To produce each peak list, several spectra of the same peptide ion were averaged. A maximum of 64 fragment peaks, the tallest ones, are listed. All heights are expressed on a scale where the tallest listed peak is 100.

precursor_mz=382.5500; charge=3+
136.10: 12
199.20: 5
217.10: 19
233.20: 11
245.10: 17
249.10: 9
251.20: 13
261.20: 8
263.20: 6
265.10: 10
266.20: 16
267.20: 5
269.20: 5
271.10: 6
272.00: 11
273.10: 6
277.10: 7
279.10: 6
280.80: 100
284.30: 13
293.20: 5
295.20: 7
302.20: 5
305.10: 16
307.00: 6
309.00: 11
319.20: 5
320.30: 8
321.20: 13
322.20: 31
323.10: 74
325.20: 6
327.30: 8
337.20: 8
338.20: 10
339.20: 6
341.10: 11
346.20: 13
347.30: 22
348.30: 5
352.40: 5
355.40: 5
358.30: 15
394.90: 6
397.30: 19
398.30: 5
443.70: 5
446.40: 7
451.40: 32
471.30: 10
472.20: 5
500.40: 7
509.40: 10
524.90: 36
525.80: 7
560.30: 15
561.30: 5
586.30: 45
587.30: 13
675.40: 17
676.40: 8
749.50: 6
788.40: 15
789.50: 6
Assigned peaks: 284.30 y2 +HK, 397.30 y3 +L, 560.30 y4 +Y, 280.80 y4^2, 675.40 y5 +D, 338.20 y5^2, 788.40 y6 +L, 394.90 y6^2, 451.40 y7^2 +I, 524.90 y8^2 +F, 245.10 b2 +PF, 358.30 b3 +I, 471.30 b4 +L, 586.30 b5 +D, 749.50 b6 +Y, 500.40 b8^2 +LH, 266.20 y2-H2O, 217.10 a2, 136.10 Y immonium, 398.30 y3 isotope, 561.30 y4 isotope, 587.30 b5 isotope, 676.40 y5 isotope, 789.50 y6 isotope
Candidate peptides:
* PFILDYLHK, 99%
PTMs: none
Chemical formula: C57H84N12O13
Monoisotopic mass: 1144.6281 Da
Intensity explained: 52%
Cleavages seen: 8 of 8
From protein: Oxygen-insensitive NADPH nitroreductase (nfsA, P17117)
Residues: 226-234
Protein's organism: Escherichia coli
Order not fixed by the main ion series: none

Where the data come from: The sample comes from Escherichia coli. Which fragmentation method? CID. Expect fragment mass errors of up to 0.5 m/z.